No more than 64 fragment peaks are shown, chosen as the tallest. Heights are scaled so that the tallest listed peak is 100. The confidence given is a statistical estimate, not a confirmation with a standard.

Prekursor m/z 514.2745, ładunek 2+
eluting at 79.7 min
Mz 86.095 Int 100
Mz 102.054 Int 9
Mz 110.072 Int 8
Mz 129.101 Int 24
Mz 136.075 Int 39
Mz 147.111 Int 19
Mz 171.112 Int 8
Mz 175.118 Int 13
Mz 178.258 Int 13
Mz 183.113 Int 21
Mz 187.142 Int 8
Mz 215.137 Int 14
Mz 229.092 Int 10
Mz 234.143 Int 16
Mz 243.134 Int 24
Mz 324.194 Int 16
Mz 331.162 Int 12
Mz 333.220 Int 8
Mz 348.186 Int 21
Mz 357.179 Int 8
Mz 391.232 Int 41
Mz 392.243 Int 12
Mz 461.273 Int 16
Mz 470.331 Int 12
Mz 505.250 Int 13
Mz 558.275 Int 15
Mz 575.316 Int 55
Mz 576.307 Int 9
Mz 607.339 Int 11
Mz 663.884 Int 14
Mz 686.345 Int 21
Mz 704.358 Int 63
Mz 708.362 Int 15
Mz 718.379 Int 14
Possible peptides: {"[Gln->pyro-Glu]-QVLENLNSK": "very high"}
Mods: cyclisation to pyroglutamate on the N-terminus; Elemental formula: C44H74N12O16; Order taken from the database: Q1-L3
Ions assigned: 147.111 = y1, 234.143 = y2, 348.186 = y3, 461.273 = y4, 575.316 = y5, 704.358 = y6, 324.194 = b3, 129.101 = y1-H2O, 331.162 = y3-NH3, 686.345 = y6-H2O, 183.113 = a2, 215.137 = int LE-CO, 243.134 = int LE, 357.179 = int LEN, 86.095 = L/I immonium, 102.054 = E immonium

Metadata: Sample conditions: organism: Saccharomyces cerevisiae. Proteolysis: trypsin. Fragmentation was carried out by HCD.